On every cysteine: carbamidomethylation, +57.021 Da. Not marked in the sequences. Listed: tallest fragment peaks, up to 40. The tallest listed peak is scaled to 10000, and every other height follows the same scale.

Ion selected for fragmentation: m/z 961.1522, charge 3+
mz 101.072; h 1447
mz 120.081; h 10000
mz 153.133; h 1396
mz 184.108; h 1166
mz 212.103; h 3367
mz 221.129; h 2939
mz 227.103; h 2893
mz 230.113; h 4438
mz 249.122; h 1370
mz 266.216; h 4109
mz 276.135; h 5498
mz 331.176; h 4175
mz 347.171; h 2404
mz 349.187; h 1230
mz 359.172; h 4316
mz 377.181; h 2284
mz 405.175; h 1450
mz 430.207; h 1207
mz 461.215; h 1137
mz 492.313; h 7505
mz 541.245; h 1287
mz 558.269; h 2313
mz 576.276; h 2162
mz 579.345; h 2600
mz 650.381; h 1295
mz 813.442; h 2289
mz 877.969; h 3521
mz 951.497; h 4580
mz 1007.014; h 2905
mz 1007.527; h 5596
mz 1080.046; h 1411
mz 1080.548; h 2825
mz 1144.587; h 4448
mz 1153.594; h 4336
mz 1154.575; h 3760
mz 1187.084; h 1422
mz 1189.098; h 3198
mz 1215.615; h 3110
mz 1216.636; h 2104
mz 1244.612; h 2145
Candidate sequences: {"AGTFQAFEQFGQQLLAHGHYASPEIK(+6)": 0.99}
Modified residues: a heavy SILAC label on K26
Intensity explained: 88%
Bond coverage: 16 of 25
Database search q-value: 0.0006
Taxon: Mus musculus
Order taken from the database: A1-T3, E8-Q9, G11-L15, G18-H19, P23-E24
Assignments: 101.072 [a2]; 120.081 [imm F]; 153.133 [y1]; 212.103 [b3-H2O]; 221.129 [internal TF-CO]; 227.103 [internal PE]; 230.113 [b3]; 249.122 [internal TF]; 266.216 [y2]; 276.135 [internal FQ]; 347.171 [internal FQA]; 349.187 [a4]; 359.172 [b4-H2O]; 377.181 [b4]; 405.175 [internal FEQ]; 461.215 [internal QFGQ]; 492.313 [y4]; 558.269 [b6-H2O]; 576.276 [b6]; 579.345 [y5]; 650.381 [y6]; 813.442 [y7]; 877.969 [y16 2+]; 951.497 [y17 2+]; 1007.014 [y18-NH3 2+]; 1007.527 [y9]; 1080.046 [y19 2+]; 1080.548 [y19 2+ M+1]; 1144.587 [y10]; 1153.594 [y20 2+]; 1189.098 [y21 2+]; 1215.615 [y11]; 1244.612 [y22-NH3 2+]

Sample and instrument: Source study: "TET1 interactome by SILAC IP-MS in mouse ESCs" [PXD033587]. The biological source of the sample is Mus musculus. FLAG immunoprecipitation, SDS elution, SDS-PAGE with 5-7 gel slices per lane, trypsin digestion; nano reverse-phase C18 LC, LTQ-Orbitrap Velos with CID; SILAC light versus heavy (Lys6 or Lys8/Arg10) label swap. The proteins underwent trypsin digestion. Instrument: LTQ Orbitrap Velos, HCD.